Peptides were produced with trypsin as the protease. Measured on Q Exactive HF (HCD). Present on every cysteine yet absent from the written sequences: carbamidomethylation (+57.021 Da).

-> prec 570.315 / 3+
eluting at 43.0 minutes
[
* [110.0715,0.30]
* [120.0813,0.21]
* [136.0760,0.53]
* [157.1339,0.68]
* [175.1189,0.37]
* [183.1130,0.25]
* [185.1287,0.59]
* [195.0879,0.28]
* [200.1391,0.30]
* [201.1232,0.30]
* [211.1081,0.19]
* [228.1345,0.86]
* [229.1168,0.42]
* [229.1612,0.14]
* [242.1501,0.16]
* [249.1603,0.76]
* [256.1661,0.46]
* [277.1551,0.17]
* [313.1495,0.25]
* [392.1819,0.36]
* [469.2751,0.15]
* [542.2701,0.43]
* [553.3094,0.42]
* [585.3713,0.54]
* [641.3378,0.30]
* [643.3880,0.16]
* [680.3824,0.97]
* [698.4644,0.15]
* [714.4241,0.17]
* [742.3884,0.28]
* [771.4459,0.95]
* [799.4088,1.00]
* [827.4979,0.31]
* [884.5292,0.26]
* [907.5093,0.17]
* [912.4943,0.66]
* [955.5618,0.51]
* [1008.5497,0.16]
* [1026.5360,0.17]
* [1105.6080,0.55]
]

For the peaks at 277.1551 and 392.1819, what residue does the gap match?
Delta = 115.0268; match: aspartate (D) (residue mass 115.0269).

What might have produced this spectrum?
1) YIDLVPTNLPHAVTR (prob. 99%)

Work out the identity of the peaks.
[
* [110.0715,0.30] [imm H]
* [120.0813,0.21] [n/a]
* [136.0760,0.53] [imm Y]
* [157.1339,0.68] [n/a]
* [175.1189,0.37] [y1]
* [183.1130,0.25] [n/a]
* [185.1287,0.59] [n/a]
* [195.0879,0.28] [n/a]
* [200.1391,0.30] [n/a]
* [201.1232,0.30] [n/a]
* [211.1081,0.19] [n/a]
* [228.1345,0.86] [n/a]
* [229.1168,0.42] [n/a]
* [229.1612,0.14] [n/a]
* [242.1501,0.16] [n/a]
* [249.1603,0.76] [a2]
* [256.1661,0.46] [n/a]
* [277.1551,0.17] [b2]
* [313.1495,0.25] [internal-PTN]
* [392.1819,0.36] [b3]
* [469.2751,0.15] [n/a]
* [542.2701,0.43] [n/a]
* [553.3094,0.42] [y10^2]
* [585.3713,0.54] [n/a]
* [641.3378,0.30] [n/a]
* [643.3880,0.16] [n/a]
* [680.3824,0.97] [y6]
* [698.4644,0.15] [n/a]
* [714.4241,0.17] [n/a]
* [742.3884,0.28] [n/a]
* [771.4459,0.95] [n/a]
* [799.4088,1.00] [n/a]
* [827.4979,0.31] [n/a]
* [884.5292,0.26] [n/a]
* [907.5093,0.17] [y8]
* [912.4943,0.66] [n/a]
* [955.5618,0.51] [n/a]
* [1008.5497,0.16] [y9]
* [1026.5360,0.17] [n/a]
* [1105.6080,0.55] [y10]
]